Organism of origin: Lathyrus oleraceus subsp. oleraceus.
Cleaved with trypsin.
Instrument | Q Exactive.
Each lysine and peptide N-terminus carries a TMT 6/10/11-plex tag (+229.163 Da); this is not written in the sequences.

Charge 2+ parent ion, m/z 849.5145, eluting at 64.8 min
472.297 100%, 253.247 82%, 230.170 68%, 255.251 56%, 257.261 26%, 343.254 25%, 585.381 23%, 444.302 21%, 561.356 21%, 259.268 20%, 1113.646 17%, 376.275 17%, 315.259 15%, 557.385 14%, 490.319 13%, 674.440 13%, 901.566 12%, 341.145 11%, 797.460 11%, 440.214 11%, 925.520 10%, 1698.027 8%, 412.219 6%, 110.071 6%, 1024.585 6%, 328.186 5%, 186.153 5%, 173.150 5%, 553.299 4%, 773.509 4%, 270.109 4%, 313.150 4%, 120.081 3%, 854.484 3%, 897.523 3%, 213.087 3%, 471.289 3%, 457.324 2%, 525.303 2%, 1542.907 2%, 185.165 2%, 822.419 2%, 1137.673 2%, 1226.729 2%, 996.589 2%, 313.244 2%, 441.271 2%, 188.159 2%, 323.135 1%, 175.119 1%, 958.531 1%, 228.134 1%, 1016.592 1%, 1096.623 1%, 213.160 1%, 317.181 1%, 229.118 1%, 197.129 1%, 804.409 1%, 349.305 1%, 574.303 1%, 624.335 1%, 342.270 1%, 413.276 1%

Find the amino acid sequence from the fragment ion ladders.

Precursor at m/z 849.5145 and 2+, hence neutral mass 1697.014 Da.

y series (read from the C-terminus; start 19.018, water plus a proton):
y1 376.275: +357.257 = K(+229.16)
y2 490.319: +114.044 = N
y3 561.356: +71.037 = A
y4 674.440: +113.084 = L/I
y5 773.509: +99.069 = V
y? 901.566: +128.057 = a gap that fits Q, or A + G (order open)
y? 1016.592: +115.026 = D
y? 1113.646: +97.054 = P
y? 1226.729: +113.083 = L/I
What is left from the last y ion to MH+: 471.29 = a gap that fits E + L/I, after taking off the terminal +229.16 (order open)

b ions: N-terminus first, starting mass one proton (1.007):
b1 343.254: +342.247 = L/I with the terminal +229.16
b2 472.297: +129.043 = E
b3 585.381: +113.084 = L/I
b5 797.460: +212.079 = a gap that fits D + P (order open)
b6 854.484: +57.024 = G
b7 925.520: +71.036 = A
b8 1024.585: +99.065 = V
b9 1137.673: +113.088 = L/I
Subtract the last b ion from the whole peptide (MH+, less water): 542.34 = an open gap

LEIPDGAVIANK, calculated mass 1697.013 Da, is the peptide that was matched. The mass differences alone cannot distinguish L from I.

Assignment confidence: secure
Interpreted peaks: 376.275: y1 | 490.319: y2 | 561.356: y3 | 674.440: y4 | 773.509: y5 | 901.566: y7 | 1016.592: y8 | 1113.646: y9 | 1226.729: y10 | 343.254: b1 | 472.297: b2 | 585.381: b3 | 797.460: b5 | 854.484: b6 | 925.520: b7 | 1024.585: b8 | 1137.673: b9 | 1096.623: y9-NH3 | 315.259: a1 | 444.302: a2 | 557.385: a3 | 897.523: a7 | 996.589: a8 | 1698.027: parent | 185.165: internal-VI-CO | 213.087: internal-PD | 213.160: internal-VI | 228.134: internal-GAV | 270.109: internal-PDG | 341.145: internal-PDGA | 440.214: internal-PDGAV | 553.299: internal-PDGAVI | 230.170: intact tag